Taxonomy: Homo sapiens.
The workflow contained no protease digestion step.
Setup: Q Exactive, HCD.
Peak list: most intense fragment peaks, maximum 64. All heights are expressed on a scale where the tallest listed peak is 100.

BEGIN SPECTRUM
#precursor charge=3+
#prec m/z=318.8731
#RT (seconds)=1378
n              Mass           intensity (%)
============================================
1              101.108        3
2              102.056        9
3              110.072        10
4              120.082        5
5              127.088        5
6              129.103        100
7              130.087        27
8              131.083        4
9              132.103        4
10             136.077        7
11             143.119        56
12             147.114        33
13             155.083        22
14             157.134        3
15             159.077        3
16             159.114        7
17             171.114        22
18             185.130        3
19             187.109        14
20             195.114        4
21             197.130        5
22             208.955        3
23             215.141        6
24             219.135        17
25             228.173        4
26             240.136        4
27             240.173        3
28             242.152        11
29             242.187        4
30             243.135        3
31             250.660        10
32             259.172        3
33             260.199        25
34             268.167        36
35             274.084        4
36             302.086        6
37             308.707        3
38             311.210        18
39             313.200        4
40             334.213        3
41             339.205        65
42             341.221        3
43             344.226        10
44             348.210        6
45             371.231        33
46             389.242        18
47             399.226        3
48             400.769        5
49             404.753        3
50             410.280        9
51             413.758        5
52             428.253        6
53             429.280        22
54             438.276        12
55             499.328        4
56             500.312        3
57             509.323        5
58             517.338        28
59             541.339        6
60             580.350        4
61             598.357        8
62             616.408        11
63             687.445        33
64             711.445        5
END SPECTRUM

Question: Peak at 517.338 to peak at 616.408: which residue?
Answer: The spacing comes out at 99.070. That corresponds to valine (V), residue mass 99.068.

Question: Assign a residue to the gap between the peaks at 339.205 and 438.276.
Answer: Observed 99.071, residue mass 99.068, matched to valine (V).

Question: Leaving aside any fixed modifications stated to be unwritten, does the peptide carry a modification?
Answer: No, nothing to report.

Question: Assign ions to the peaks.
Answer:
  147.114 y1 +K
  260.199 y2 +L
  389.242 y3 +E
  517.338 y4 +K
  259.172 y4 2+
  616.408 y5 +V
  308.707 y5 2+
  687.445 y6 +A
  344.226 y6 2+
  400.769 y7 2+ +L
  429.280 y8 2+ +G
  155.083 b2 +PG
  268.167 b3 +L
  339.205 b4 +A
  438.276 b5 +V
  348.210 b7 2+ +KE
  404.753 b8 2+ +L
  129.103 y1-H2O
  130.087 y1-NH3
  242.187 y2-H2O
  371.231 y3-H2O
  499.328 y4-H2O
  500.312 y4-NH3
  250.660 y4-NH3 2+
  127.088 a2
  240.173 a3
  311.210 a4
  410.280 a5
  313.200 prec-NH3 3+
  143.119 int. GL-CO
  157.134 int. LA-CO
  171.114 int. GL
  185.130 int. LA
  215.141 int. EL-CO
  228.173 int. VK
  242.152 int. GLA
  243.135 int. EL
  341.221 int. GLAV
  428.253 int. AVKE
  101.108 K immonium
  102.056 E immonium

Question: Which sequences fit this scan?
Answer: PGLAVKELK - 0.99

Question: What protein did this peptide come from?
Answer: Large ribosomal subunit protein eL38 (RPL38, P63173), residues 62 to 70.

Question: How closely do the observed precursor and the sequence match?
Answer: The calculated m/z equals 318.8709; accordingly, the error equals +6.8 ppm.

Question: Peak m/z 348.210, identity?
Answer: Ion: b7 2+. m/z: 348.210. Corresponds to the first 7 residues (PGLAVKE), charge 2+.

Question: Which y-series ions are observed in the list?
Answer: y1, y2, y3, y4, y5, y6, y7 and y8.